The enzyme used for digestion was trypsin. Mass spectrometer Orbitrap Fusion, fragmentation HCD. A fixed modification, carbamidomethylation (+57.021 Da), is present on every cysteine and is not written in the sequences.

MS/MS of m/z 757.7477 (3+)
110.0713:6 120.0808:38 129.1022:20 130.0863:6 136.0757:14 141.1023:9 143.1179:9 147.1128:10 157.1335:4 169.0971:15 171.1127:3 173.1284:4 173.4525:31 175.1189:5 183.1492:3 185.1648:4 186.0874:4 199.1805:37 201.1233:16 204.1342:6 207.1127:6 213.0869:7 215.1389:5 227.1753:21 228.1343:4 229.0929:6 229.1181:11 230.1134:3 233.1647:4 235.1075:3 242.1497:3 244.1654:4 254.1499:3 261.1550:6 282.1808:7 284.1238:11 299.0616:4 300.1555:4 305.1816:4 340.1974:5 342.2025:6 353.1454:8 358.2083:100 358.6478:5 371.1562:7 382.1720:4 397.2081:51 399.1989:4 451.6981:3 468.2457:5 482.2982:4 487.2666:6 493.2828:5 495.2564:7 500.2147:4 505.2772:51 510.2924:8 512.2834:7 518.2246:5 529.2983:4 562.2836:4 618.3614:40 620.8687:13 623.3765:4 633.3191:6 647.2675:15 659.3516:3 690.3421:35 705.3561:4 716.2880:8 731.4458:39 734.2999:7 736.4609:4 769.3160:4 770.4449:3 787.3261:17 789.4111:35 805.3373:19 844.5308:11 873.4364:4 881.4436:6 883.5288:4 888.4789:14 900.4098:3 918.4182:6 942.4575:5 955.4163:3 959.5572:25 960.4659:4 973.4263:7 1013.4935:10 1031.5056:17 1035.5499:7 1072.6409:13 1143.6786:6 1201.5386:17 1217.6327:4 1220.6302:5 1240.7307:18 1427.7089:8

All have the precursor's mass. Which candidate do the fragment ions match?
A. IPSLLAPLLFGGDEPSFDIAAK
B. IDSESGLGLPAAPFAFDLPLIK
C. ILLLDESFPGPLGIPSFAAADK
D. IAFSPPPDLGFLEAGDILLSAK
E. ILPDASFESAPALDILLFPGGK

Final answer: E, ILPDASFESAPALDILLFPGGK. How many b and y ions match? 1 for A, 2 for B, 2 for C, 2 for D and 19 for E.

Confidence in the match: confident
Identified fragments: 120.0808 -> imm F; 129.1022 -> y1-H2O; 130.0863 -> y1-NH3; 141.1023 -> int(AP-CO); 147.1128 -> y1; 169.0971 -> int(AP); 199.1805 -> a2; 201.1233 -> int(LD-CO); 204.1342 -> y2; 207.1127 -> int(SF-CO); 213.0869 -> int(PD); 227.1753 -> b2; 229.1181 -> int(LD); 235.1075 -> int(SF); 261.1550 -> y3; 282.1808 -> int(PAL); 284.1238 -> int(PDA); 300.1555 -> int(ALD); 340.1974 -> y4-H2O; 342.2025 -> int(LDI); 358.2083 -> y4; 371.1562 -> int(PDAS); 397.2081 -> int(LPDA); 482.2982 -> a5; 505.2772 -> y5; 510.2924 -> b5; 518.2246 -> int(PDASF); 618.3614 -> y6; 620.8687 -> y12++; 623.3765 -> int(PALDIL); 647.2675 -> int(PDASFE); 731.4458 -> y7; 844.5308 -> y8; 873.4364 -> b8; 942.4575 -> b9-H2O; 959.5572 -> y9; 960.4659 -> b9; 1013.4935 -> b10-H2O; 1031.5056 -> b10; 1072.6409 -> y10; 1143.6786 -> y11; 1240.7307 -> y12; 1427.7089 -> b14